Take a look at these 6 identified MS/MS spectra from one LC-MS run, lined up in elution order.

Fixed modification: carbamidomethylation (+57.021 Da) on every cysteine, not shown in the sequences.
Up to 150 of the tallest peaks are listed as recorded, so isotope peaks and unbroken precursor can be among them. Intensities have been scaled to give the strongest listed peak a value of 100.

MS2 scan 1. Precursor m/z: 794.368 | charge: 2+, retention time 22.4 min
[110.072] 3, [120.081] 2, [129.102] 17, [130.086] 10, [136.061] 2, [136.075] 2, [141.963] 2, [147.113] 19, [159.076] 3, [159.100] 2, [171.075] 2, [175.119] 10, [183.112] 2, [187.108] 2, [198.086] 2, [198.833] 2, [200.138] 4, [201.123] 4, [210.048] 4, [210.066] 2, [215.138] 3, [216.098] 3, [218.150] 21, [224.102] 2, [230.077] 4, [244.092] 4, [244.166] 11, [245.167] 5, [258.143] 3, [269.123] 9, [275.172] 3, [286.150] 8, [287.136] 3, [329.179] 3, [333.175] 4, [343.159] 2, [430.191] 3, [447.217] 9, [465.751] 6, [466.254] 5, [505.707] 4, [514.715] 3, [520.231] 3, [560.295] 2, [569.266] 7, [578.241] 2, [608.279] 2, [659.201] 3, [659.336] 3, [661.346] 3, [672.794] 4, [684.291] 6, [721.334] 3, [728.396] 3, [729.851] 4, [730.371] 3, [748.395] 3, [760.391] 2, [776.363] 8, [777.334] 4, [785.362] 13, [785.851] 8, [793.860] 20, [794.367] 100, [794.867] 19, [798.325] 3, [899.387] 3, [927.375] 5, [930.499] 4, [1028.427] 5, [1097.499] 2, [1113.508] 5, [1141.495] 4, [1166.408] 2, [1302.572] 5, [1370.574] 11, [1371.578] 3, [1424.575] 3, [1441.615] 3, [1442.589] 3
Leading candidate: ERPADDNETINDAK
Probability correct: 99%
Peak labels:
147.113  y1
218.150  y2
333.175  y3
447.217  y4
560.295  y5
661.346  y6
1302.572  y12
729.851  y13 2+
286.150  b2
569.266  b5
684.291  b6
798.325  b7
927.375  b8
1028.427  b9
514.715  b9 2+
1141.495  b10
1370.574  b12
1441.615  b13
129.102  y1-H2O
130.086  y1-NH3
200.138  y2-H2O
201.123  y2-NH3
430.191  y4-NH3
721.334  y13-NH3 2+
269.123  b2-NH3
505.707  b9-H2O 2+
1424.575  b13-NH3
899.387  a8
1113.508  a10
785.362  precursor-H2O 2+
785.851  precursor-NH3 2+
794.367  precursor 2+
215.138  internal-TI
216.098  internal-NE-CO
230.077  internal-DN
244.092  internal-NE
329.179  internal-TIN
343.159  internal-IND
794.867  precursor 2+ isotope
1371.578  b12 isotope

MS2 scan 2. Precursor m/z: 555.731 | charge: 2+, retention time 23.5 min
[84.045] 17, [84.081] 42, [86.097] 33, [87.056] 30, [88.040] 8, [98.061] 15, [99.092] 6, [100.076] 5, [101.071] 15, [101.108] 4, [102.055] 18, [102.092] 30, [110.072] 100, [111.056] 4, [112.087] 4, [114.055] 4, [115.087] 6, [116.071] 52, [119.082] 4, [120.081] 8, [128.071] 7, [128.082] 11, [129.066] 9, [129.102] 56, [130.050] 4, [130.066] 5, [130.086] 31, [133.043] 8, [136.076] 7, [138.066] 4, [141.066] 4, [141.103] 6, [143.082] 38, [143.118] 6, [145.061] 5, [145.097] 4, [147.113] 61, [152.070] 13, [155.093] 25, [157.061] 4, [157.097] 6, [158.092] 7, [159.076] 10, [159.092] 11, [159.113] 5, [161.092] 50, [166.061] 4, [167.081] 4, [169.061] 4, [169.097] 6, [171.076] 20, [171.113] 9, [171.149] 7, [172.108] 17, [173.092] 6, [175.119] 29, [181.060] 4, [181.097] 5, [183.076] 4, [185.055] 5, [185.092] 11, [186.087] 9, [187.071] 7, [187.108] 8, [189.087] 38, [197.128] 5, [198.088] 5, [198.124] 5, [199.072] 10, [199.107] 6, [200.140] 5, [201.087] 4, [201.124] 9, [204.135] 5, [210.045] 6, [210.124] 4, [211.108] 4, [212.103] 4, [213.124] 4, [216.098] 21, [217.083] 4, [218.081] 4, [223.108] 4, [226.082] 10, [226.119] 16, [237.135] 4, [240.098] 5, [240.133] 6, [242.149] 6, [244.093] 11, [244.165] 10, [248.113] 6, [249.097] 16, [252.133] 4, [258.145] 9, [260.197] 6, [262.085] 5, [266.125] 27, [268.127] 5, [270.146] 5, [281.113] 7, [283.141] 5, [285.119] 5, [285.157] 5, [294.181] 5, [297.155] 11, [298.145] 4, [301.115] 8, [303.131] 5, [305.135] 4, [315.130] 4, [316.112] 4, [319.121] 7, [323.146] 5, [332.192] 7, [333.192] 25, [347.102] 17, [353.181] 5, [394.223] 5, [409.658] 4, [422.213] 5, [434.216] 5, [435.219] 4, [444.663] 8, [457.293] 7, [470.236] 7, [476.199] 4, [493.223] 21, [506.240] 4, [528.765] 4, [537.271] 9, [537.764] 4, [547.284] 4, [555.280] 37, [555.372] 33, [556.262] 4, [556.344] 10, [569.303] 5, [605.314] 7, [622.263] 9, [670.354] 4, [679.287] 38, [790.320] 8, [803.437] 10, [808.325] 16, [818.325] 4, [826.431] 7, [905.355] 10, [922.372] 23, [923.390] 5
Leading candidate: STNEGECWK
Probability correct: 99%
Peak labels:
147.113  y1
333.192  y2
493.223  y3
622.263  y4
679.287  y5
808.325  y6
922.372  y7
189.087  b2
303.131  b3
129.102  y1-H2O
130.086  y1-NH3
476.199  y3-NH3
790.320  y6-H2O
171.076  b2-H2O
285.119  b3-H2O
161.092  a2
301.115  internal-NEG
316.112  internal-EGE
347.102  internal-GEC
84.045  imm(E-H2O)
84.081  imm(K-NH3)
87.056  imm(N)
101.108  imm(K)
102.055  imm(E)
133.043  imm(C(cam))
159.092  imm(W)

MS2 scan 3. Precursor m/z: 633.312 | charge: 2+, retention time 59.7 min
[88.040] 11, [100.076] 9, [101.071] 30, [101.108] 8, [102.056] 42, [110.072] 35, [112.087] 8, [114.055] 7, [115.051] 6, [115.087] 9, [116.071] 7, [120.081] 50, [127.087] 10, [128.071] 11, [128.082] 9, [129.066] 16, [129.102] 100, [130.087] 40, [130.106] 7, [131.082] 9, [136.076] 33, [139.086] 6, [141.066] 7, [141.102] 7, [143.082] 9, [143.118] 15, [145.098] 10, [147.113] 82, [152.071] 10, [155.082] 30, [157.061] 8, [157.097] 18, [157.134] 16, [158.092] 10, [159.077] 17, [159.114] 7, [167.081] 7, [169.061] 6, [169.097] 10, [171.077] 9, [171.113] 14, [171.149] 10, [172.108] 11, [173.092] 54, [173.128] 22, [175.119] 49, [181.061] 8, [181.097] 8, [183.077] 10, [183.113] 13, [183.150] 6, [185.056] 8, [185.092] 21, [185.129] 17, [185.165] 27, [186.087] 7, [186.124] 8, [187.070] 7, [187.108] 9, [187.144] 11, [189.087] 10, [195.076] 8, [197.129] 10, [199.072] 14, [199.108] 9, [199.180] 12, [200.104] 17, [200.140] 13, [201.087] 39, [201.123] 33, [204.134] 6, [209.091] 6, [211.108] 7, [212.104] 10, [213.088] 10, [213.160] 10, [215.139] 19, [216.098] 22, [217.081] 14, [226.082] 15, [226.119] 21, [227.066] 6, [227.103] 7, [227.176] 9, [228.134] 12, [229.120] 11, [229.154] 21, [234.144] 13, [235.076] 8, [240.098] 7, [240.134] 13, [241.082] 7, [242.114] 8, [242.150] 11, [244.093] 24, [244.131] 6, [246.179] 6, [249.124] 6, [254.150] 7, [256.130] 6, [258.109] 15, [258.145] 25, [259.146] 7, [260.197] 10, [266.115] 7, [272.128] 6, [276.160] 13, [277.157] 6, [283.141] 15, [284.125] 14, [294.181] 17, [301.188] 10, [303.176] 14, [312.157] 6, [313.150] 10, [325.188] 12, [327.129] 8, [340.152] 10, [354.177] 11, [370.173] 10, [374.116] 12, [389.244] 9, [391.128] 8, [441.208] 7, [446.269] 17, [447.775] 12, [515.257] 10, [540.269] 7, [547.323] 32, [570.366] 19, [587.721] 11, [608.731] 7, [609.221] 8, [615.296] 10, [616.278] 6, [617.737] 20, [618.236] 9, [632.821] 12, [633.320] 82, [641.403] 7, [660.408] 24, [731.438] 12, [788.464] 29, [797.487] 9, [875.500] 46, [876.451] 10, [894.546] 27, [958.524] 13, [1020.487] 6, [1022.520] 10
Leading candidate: NEM[Oxidation]SGALTGLTR
Probability correct: 99%
Peak labels:
175.119  y1
389.244  y3
446.269  y4
547.323  y5
660.408  y6
731.438  y7
788.464  y8
875.500  y9
1022.520  y10
244.093  b2
391.128  b3
158.092  y1-NH3
226.082  b2-H2O
227.066  b2-NH3
327.129  b3-CH4SO
216.098  a2
102.056  imm(E)
112.087  imm(R-NH3)

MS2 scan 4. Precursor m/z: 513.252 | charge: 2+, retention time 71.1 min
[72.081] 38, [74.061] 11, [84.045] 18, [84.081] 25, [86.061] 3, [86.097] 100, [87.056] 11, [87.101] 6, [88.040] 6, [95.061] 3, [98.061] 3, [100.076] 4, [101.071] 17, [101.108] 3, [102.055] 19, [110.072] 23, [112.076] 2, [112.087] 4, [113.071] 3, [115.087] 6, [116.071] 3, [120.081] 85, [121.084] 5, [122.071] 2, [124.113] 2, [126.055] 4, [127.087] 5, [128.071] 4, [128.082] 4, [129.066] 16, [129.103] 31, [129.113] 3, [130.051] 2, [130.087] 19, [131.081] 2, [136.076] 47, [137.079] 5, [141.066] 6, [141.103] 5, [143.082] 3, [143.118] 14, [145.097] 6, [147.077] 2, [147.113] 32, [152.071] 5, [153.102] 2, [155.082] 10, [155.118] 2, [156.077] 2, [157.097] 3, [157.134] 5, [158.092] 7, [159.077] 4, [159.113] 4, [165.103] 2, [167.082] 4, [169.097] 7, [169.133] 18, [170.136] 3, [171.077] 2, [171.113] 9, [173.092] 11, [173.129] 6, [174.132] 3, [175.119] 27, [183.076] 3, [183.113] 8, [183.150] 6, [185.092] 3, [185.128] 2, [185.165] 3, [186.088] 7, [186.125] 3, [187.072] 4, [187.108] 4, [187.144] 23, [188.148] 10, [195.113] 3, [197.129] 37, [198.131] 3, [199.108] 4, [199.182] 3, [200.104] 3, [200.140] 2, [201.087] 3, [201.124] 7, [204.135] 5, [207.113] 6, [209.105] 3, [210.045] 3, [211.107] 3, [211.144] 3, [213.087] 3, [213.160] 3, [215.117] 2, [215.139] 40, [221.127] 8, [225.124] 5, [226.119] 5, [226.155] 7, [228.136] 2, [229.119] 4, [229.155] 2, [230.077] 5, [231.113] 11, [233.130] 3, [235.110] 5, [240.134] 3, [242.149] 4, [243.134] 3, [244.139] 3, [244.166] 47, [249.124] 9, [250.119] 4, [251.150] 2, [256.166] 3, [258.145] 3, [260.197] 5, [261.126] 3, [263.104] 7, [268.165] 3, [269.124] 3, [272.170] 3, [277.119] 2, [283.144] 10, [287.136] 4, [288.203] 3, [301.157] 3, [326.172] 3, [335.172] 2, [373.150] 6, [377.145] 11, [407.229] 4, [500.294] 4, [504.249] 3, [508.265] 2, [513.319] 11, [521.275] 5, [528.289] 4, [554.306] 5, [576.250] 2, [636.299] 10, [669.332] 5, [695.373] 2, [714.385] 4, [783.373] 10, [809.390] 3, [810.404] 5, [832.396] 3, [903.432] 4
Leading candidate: EIFDNYPK
Probability correct: 99%
Peak labels:
147.113  y1
244.166  y2
407.229  y3
521.275  y4
636.299  y5
783.373  y6
243.134  b2
129.103  y1-H2O
130.087  y1-NH3
226.155  y2-H2O
225.124  b2-H2O
102.055  a1
215.139  a2
504.249  precursor-H2O 2+
377.145  internal-FDN
84.045  imm(E-H2O)
84.081  imm(K-NH3)
86.097  imm(L/I)
87.056  imm(N)
88.040  imm(D)
101.108  imm(K)
120.081  imm(F)
136.076  imm(Y)
87.101  imm(L/I) isotope
121.084  imm(F) isotope
137.079  imm(Y) isotope

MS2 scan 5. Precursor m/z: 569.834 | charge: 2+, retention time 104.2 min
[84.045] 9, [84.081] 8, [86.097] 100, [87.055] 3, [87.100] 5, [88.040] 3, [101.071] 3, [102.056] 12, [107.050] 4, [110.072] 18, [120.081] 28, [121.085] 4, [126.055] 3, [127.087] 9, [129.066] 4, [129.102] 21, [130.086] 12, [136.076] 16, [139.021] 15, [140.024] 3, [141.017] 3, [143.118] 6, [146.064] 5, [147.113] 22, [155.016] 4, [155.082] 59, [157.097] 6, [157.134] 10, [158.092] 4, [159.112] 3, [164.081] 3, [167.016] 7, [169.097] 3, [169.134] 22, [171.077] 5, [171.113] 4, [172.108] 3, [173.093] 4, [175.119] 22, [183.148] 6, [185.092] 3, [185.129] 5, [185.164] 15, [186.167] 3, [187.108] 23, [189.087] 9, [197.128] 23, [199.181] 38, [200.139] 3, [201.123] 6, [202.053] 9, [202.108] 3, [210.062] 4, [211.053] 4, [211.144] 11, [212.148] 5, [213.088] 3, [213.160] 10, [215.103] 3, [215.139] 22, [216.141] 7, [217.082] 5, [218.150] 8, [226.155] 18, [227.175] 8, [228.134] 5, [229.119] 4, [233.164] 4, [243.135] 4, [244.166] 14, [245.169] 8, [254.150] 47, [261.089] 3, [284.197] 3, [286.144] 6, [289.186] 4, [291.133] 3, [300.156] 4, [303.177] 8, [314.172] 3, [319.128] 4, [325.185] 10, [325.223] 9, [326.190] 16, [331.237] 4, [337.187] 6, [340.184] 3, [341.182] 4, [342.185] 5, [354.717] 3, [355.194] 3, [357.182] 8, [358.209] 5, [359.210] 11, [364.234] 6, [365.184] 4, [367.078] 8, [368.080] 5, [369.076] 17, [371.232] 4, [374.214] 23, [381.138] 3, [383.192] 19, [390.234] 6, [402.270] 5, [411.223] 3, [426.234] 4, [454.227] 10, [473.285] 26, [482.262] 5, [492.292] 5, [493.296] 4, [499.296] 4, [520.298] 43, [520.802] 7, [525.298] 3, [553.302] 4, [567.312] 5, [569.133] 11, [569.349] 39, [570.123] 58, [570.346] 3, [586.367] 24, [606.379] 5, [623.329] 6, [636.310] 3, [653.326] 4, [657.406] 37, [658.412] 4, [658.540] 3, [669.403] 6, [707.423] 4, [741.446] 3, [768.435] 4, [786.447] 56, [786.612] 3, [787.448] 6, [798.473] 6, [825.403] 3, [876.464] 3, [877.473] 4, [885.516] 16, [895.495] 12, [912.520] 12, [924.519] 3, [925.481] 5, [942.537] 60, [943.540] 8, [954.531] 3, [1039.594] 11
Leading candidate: VPGVEALVAGAR
Probability correct: 99%
Peak labels:
175.119  y1
303.177  y3
374.214  y4
473.285  y5
586.367  y6
657.406  y7
786.447  y8
885.516  y9
942.537  y10
1039.594  y11
520.298  y11 2+
197.128  b2
254.150  b3
482.262  b5
553.302  b6
158.092  y1-NH3
768.435  y8-H2O
924.519  y10-H2O
169.134  a2
226.155  a3
101.071  internal-AG-CO
127.087  internal-PG-CO
129.066  internal-AG
129.102  internal-GV-CO
143.118  internal-VA-CO
155.082  internal-PG
157.097  internal-GV
157.134  internal-AL-CO
171.113  internal-VA
185.129  internal-AL
185.164  internal-LV-CO
201.123  internal-VE-CO
213.160  internal-LV
228.134  internal-VAG
229.119  internal-VE
284.197  internal-ALV
300.156  internal-VEA
314.172  internal-EAL
383.192  internal-PGVE
454.227  internal-PGVEA
567.312  internal-PGVEAL
84.045  imm(E-H2O)
86.097  imm(L/I)
102.056  imm(E)
87.100  imm(L/I) isotope
186.167  internal-LV-CO isotope
520.802  y11 2+ isotope
658.412  y7 isotope
787.448  y8 isotope
943.540  y10 isotope

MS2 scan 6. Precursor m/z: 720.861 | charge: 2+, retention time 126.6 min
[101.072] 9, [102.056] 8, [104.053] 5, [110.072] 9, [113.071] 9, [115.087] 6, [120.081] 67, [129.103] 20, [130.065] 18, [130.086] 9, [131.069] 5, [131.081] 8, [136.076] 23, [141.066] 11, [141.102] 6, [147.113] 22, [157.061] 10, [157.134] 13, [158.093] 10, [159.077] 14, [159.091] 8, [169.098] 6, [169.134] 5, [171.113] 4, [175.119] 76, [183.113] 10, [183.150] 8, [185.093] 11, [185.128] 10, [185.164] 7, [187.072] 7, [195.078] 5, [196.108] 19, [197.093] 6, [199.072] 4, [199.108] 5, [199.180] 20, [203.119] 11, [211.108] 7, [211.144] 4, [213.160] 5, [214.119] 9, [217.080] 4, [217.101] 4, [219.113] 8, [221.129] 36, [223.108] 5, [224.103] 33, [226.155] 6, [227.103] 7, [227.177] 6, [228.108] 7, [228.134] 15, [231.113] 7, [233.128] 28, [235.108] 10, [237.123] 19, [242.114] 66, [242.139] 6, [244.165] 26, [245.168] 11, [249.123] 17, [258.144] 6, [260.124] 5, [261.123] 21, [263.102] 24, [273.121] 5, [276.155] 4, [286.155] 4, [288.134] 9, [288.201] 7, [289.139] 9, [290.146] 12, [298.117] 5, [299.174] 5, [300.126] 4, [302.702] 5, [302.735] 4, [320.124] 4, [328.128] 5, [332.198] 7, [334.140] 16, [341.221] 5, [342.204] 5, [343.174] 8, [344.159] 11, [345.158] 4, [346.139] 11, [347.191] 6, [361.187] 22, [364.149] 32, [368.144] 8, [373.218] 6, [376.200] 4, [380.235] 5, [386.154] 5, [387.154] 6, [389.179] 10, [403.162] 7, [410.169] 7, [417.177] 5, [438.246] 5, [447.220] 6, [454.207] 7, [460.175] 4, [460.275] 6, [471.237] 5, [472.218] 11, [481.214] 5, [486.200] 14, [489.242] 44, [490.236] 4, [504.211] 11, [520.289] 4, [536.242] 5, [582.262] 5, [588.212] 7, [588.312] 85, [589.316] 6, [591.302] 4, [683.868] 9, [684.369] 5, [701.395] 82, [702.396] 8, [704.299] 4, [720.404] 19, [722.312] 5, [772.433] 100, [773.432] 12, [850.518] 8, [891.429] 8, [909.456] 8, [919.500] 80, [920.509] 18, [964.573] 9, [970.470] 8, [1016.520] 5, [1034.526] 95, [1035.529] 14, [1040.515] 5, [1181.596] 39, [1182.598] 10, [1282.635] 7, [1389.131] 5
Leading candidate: GTTFDFAIVQADR
Probability correct: 99%
Peak labels:
175.119  y1
290.146  y2
361.187  y3
489.242  y4
588.312  y5
701.395  y6
772.433  y7
919.500  y8
1034.526  y9
1181.596  y10
591.302  y10 2+
1282.635  y11
159.077  b2
260.124  b3
158.093  y1-NH3
273.121  y2-NH3
343.174  y3-H2O
344.159  y3-NH3
472.218  y4-NH3
1016.520  y9-H2O
141.066  b2-H2O
242.114  b3-H2O
389.179  b4-H2O
504.211  b5-H2O
131.081  a2
157.134  internal-AI-CO
185.128  internal-AI
185.164  internal-IV-CO
187.072  internal-AD
213.160  internal-IV
219.113  internal-FA
221.129  internal-TF-CO
228.134  internal-VQ
231.113  internal-TF-H2O
235.108  internal-FD-CO
249.123  internal-TF
263.102  internal-FD
299.174  internal-VQA
332.198  internal-FAI
334.140  internal-DFA
341.221  internal-IVQ
346.139  internal-TFD-H2O
364.149  internal-TFD
410.169  internal-FDF
101.072  imm(Q)
120.081  imm(F)
589.316  y5 isotope
702.396  y6 isotope
773.432  y7 isotope
920.509  y8 isotope
1035.529  y9 isotope
1182.598  y10 isotope

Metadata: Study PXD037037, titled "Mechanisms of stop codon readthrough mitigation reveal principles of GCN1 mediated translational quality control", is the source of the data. The study covers Caenorhabditis elegans and Homo sapiens. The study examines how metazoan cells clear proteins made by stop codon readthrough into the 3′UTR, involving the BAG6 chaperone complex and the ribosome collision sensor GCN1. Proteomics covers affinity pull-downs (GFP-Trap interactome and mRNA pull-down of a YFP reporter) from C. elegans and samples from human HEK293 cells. Cleavage enzyme: trypsin. Mass spectrometer Q Exactive HF, fragmentation HCD.